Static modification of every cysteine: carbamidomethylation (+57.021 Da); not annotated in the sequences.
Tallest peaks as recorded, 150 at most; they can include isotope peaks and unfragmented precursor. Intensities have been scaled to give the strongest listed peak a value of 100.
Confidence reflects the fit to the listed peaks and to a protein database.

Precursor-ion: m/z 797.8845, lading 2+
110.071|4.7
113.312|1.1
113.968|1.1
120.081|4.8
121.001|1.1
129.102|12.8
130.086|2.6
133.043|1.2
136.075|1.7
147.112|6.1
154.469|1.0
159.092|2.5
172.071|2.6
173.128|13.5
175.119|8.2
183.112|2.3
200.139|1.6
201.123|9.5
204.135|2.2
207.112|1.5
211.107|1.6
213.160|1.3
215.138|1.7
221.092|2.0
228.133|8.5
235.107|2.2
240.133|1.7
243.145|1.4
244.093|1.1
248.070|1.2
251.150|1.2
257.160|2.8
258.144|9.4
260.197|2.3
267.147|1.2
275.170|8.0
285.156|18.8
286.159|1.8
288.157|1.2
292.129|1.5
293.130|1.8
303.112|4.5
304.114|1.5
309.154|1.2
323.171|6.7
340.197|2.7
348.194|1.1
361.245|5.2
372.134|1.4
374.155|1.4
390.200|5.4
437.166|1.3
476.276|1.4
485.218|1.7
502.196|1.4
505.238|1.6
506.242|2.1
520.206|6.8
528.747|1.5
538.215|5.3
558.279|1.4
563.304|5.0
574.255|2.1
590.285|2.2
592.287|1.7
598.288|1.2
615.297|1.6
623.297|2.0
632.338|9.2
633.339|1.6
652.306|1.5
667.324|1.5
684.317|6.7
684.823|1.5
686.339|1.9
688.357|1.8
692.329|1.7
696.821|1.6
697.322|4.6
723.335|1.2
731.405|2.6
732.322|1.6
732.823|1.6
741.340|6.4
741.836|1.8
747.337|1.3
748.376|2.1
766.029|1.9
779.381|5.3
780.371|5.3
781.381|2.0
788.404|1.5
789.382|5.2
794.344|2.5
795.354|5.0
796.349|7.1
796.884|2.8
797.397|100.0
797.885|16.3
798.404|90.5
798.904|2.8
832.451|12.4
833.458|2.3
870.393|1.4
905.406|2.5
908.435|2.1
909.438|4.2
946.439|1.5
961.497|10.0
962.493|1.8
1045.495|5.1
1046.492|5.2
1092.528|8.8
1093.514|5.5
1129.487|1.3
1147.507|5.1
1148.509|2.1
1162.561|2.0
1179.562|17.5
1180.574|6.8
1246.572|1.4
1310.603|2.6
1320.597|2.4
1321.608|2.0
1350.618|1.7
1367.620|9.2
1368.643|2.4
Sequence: INGMSMETVNKDQK - 0.99
Formula: C64H111N19O24S2
Intensity explained: 38%
Bonds covered: 12 of 13
Observed mass: 1593.754 Da
Stretches of unproven order: N10-K11
Ions assigned: 147.112: y1+, 275.170: y2+, 390.200: y3+, 632.338: y5+, 731.405: y6+, 832.451: y7+, 961.497: y8+, 1092.528: y9+, 1179.562: y10+, 590.285: y10++, 1310.603: y11+, 1367.620: y12+, 684.317: y12++, 741.340: y13++, 228.133: b2+, 285.156: b3+, 1320.597: b12+, 129.102: y1-H2O+, 130.086: y1-NH3+, 258.144: y2-NH3+, 1350.618: y12-NH3+, 732.322: y13-H2O++, 211.107: b2-NH3+, 267.147: b3-H2O+, 485.218: b5-H2O+, 200.139: a2+, 257.160: a3+, 797.885: precursor++, 172.071: NG internal, 173.128: TV-CO internal, 183.112: TV-H2O internal, 201.123: TV internal, 243.145: NK internal, 244.093: DQ internal, 303.112: NGM internal, 286.159: b3+ iso1, 304.114: NGM internal iso1, 633.339: y5+ iso1, 684.823: y12++ iso1, 732.823: y13-H2O++ iso1, 741.836: y13++ iso1, 833.458: y7+ iso1, 962.493: y8+ iso1, 1180.574: y10+ iso1, 1321.608: b12+ iso1

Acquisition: The biological material was derived from Mus musculus. The study asks how loss of the adaptor protein GRB2 in microglia affects brain development and cerebrospinal fluid homeostasis. Whole brains from control (Grb2 fl/fl) mice and hydrocephalic mice with microglia-specific Grb2 deletion (Cx3cr1-Cre Grb2 fl/fl) were compared by label-free proteomics. Digestion: trypsin. Instrument = Q Exactive Plus; fragmentation = HCD.